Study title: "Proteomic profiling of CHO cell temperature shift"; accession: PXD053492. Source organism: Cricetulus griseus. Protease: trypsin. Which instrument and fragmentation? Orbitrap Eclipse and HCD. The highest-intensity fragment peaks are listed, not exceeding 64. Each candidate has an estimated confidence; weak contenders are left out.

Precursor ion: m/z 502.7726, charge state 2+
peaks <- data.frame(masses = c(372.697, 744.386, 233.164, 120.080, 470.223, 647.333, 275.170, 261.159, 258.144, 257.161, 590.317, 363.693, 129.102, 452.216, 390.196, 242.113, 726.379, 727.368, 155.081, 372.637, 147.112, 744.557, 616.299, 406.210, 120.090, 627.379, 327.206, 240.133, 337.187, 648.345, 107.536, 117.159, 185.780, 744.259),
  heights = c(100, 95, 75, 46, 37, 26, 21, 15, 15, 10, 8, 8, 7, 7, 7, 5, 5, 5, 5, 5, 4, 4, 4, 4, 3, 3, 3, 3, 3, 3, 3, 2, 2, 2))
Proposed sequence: LFPGSLDQK
Reliability: very strong, 99%
Mods: none; Chemical formula: C46H73N11O14; Calculated mass: 1003.5338 Da; Error: -3.2 ppm; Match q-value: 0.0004
Ions assigned:
mz,ion
120.080,imm. F
129.102,y1-18
147.112,y1
155.081,internal-PG
233.164,a2
242.113,internal-PGS
257.161,y2-18
258.144,y2-17
261.159,b2
275.170,y2
363.693,y7-18^2
372.697,y7^2
390.196,y3
470.223,internal-PGSLD
590.317,y5
647.333,y6
726.379,y7-18
744.386,y7